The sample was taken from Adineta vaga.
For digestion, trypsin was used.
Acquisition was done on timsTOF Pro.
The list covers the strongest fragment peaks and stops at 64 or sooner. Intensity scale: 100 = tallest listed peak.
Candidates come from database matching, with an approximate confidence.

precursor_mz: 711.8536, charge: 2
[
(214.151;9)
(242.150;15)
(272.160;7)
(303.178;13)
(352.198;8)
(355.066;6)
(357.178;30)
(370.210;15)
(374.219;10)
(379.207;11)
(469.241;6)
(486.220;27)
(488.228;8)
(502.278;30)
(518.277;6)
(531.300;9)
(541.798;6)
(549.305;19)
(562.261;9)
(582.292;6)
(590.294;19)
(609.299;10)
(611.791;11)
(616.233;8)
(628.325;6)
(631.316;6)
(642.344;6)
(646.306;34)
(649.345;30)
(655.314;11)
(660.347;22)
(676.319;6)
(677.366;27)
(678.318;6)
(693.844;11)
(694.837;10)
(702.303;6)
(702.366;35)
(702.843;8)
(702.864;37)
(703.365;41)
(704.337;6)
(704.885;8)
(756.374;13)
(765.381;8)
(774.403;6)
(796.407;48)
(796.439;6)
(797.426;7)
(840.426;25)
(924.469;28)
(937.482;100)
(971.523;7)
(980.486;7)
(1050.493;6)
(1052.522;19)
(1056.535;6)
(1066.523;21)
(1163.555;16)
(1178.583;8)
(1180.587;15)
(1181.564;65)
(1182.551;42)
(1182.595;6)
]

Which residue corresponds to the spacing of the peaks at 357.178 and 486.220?
Measured gap 129.042 versus residue mass 129.043: a match to glutamate (E).

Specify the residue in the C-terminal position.
K (lysine).

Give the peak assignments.
214.151  a2
242.150  b2
272.160  int(GLT)
357.178  b3
379.207  y3
469.241  y8(2+)
486.220  b4
531.300  y5-H2O
549.305  y5
646.306  y11-H2O(2+)
655.314  y11(2+)
660.347  y6-NH3
677.366  y6
702.843  prec-H2O(2+)
840.426  y7
937.482  y8
1066.523  y9
1163.555  y10-H2O
1181.564  y10

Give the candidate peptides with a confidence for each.
IQDEPYQGLTMK
Confidence in the match: secure

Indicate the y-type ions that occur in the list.
y3, y5, y6, y7, y8, y9, y10 and y11.